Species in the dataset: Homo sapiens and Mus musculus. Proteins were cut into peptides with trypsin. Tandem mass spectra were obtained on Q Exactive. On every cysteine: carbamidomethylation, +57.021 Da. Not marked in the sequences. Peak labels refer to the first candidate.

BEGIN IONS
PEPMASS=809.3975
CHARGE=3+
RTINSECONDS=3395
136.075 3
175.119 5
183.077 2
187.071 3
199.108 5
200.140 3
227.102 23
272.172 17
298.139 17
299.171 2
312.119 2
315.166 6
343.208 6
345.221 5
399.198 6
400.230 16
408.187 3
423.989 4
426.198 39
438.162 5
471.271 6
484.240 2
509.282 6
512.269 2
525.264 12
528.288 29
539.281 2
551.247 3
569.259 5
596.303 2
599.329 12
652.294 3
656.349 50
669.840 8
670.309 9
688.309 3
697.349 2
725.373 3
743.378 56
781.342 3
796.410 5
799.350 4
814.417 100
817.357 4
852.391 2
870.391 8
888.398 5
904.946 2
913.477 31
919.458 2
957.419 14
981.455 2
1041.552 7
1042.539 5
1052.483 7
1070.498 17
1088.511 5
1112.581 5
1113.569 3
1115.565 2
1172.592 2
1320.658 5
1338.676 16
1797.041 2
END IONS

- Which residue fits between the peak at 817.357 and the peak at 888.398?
  Measured gap 71.041 versus residue mass 71.037: a match to alanine (A).

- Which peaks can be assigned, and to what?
  175.119 -> y1 | 272.172 -> y2 | 343.208 -> y3 | 400.230 -> y4 | 471.271 -> y5 | 528.288 -> y6 | 599.329 -> y7 | 656.349 -> y8 | 743.378 -> y9 | 814.417 -> y10 | 913.477 -> y11 | 1041.552 -> y12 | 1112.581 -> y13 | 1338.676 -> y15 | 669.840 -> y15 2+ | 688.309 -> b7 | 817.357 -> b8 | 888.398 -> b9 | 1088.511 -> b11 | 725.373 -> y9-H2O | 796.410 -> y10-H2O | 399.198 -> y10-NH3 2+ | 512.269 -> y12-H2O 2+ | 1320.658 -> y15-H2O | 183.077 -> b2-H2O | 312.119 -> b3-H2O | 569.259 -> b6-H2O | 670.309 -> b7-H2O | 799.350 -> b8-H2O | 870.391 -> b9-H2O | 957.419 -> b10-H2O | 1070.498 -> b11-H2O | 187.071 -> int EG | 199.108 -> int PE-CO | 227.102 -> int PE | 298.139 -> int PEA | 299.171 -> int AQV | 315.166 -> int VASG | 426.198 -> int PEAQ | 525.264 -> int PEAQV | 596.303 -> int PEAQVA

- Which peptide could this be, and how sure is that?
  EAEGSLTEASLPEAQVASGAGAGAPR - 0.99

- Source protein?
  EH domain-binding protein 1-like protein 1 (EHBP1L1, Q8N3D4, Homo sapiens), residues 989 to 1014.

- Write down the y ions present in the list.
  y1, y2, y3, y4, y5, y6, y7, y8, y9, y10, y11, y12, y13 and y15.

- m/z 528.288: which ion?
  m/z 528.288 is assigned as y6, that is, the last 6 residues (GAGAPR), charge 1+.

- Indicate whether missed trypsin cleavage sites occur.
  Missed cleavages: none.